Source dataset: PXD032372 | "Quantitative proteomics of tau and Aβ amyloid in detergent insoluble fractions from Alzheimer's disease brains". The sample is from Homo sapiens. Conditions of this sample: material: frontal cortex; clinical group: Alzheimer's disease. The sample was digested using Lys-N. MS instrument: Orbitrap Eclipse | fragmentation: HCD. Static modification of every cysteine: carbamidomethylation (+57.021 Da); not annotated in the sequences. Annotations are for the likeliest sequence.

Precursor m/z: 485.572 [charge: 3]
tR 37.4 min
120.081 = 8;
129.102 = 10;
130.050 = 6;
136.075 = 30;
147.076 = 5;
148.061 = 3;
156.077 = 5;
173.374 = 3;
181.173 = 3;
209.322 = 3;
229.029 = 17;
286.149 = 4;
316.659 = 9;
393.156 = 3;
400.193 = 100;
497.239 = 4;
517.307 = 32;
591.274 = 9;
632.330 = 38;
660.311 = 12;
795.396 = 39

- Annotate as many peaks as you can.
  136.075: Imm-Y; 286.149: b2; 400.193: b3; 497.239: b4; 517.307: y5; 591.274: b9^2+; 632.330: y6; 660.311: b5; 795.396: y7

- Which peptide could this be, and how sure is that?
  RENPYYDSRVVG
Chance of being right: 99%